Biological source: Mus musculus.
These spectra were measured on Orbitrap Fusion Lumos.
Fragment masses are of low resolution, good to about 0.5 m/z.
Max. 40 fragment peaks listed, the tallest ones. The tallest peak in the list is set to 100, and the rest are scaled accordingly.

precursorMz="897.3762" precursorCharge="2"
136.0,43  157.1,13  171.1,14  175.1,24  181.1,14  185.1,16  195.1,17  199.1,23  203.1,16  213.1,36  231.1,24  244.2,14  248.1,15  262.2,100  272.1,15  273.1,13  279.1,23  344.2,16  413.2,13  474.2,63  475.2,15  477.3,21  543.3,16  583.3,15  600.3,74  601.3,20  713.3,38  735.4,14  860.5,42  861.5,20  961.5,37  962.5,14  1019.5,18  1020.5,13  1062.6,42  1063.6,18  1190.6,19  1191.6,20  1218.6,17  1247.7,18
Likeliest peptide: ETMSGQTTFLGS[Phospho]PDSR - 0.99
PTMs: phosphorylation on S12 | Formula: C70H113N20O31PS | Bonds covered: 5 of 15 | Protein match: Oxysterol-binding protein-related protein 5 (Osbpl5, Q9ER64) | Residues: 735-750 | Residues whose order the peaks leave open: E1-T2, M3-T7, T8-S12, P13-D14
Peaks accounted for: 157.1 (y1-H2O), 175.1 (y1), 203.1 (a2), 213.1 (b2-H2O), 231.1 (b2), 244.2 (y2-H2O), 262.2 (y2), 344.2 (b3-H2O), 474.2 (y4), 475.2 (y4 isotope), 543.3 (y5-H3PO4), 600.3 (y6-H3PO4), 601.3 (y6-H3PO4 isotope), 713.3 (y7-H3PO4), 735.4 (b7), 860.5 (y8-H3PO4), 861.5 (y8-H3PO4 isotope), 961.5 (y9-H3PO4), 962.5 (y9-H3PO4 isotope), 1062.6 (y10-H3PO4), 1063.6 (y10-H3PO4 isotope), 1190.6 (y11-H3PO4), 1247.7 (y12-H3PO4)